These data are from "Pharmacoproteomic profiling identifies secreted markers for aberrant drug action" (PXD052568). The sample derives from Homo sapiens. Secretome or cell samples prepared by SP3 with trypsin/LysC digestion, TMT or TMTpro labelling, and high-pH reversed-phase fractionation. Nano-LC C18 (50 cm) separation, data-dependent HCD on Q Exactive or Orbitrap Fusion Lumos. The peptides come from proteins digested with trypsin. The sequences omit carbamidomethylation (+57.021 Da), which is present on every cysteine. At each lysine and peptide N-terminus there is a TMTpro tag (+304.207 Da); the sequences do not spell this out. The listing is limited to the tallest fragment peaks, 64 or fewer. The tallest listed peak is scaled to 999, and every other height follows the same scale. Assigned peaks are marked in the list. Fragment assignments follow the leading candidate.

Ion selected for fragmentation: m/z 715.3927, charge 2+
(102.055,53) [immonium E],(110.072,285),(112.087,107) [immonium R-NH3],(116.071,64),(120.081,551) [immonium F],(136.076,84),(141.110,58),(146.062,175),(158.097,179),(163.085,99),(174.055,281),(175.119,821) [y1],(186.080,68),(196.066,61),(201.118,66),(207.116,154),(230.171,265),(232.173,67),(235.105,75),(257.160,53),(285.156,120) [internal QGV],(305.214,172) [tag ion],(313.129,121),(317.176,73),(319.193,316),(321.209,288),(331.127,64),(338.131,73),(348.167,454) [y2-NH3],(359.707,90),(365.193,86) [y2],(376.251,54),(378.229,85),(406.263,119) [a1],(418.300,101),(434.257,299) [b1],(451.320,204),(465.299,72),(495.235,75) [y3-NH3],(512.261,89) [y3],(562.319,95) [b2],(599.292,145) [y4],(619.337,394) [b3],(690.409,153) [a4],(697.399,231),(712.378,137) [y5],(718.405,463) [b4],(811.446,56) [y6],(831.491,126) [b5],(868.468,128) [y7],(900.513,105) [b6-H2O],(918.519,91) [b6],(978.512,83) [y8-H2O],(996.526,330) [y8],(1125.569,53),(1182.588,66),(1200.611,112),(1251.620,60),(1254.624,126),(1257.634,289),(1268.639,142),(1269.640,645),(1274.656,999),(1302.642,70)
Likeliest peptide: EQGVLSFW(+3.99)R
Probability: 90%
Chemical formula: C59[13C]7H101N15[15N]2O18 | Calculated mass: 1428.7686 Da | Backbone bonds with an ion: 8 of 8 | Precursor neutral mass: 1428.771 Da